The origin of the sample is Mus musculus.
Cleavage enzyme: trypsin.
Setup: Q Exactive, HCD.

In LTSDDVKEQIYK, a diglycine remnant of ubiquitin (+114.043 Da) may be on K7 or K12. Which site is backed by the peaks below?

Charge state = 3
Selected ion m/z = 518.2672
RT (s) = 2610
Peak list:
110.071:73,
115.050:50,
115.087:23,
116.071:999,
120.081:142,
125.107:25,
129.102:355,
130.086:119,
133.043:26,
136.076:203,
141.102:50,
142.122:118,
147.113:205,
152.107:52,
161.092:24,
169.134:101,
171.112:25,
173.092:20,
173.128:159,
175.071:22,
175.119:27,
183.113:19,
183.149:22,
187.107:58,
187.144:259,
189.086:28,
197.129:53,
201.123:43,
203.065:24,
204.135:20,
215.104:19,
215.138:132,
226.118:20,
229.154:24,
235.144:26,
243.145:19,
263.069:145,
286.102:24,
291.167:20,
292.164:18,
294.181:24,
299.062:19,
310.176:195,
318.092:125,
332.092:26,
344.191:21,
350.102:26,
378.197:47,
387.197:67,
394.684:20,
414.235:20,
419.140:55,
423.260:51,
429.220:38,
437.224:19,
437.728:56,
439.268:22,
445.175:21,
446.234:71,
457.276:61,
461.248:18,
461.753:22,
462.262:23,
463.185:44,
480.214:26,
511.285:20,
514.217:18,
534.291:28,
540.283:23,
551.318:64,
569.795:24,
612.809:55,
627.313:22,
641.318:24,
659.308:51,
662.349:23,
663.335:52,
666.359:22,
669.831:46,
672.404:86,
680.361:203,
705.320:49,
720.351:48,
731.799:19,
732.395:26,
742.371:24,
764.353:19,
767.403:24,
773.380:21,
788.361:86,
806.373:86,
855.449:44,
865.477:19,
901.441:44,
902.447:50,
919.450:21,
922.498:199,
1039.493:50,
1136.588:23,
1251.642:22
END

LTSDDVK[+114.0429]EQIYK, modified at K7. Localization to K7 is in line with y1+ at 147.113, y2+ at 310.176 and y5+ at 680.361; localization to K12 is not.

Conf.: near certain
Assignments: 147.113: y1+ | 310.176: y2+ | 423.260: y3+ | 551.318: y4+ | 680.361: y5+ | 922.498: y6+ | 461.753: y6++ | 511.285: y7++ | 1136.588: y8+ | 669.831: y10++ | 720.351: y11++ | 215.138: b2+ | 437.224: b7++ | 129.102: y1-H2O+ | 130.086: y1-NH3+ | 292.164: y2-H2O+ | 534.291: y4-NH3+ | 662.349: y5-H2O+ | 663.335: y5-NH3+ | 197.129: b2-H2O+ | 514.217: b5-H2O+ | 187.144: a2+ | 318.092: internal SDD | 419.140: internal TSDD | 136.076: imm Y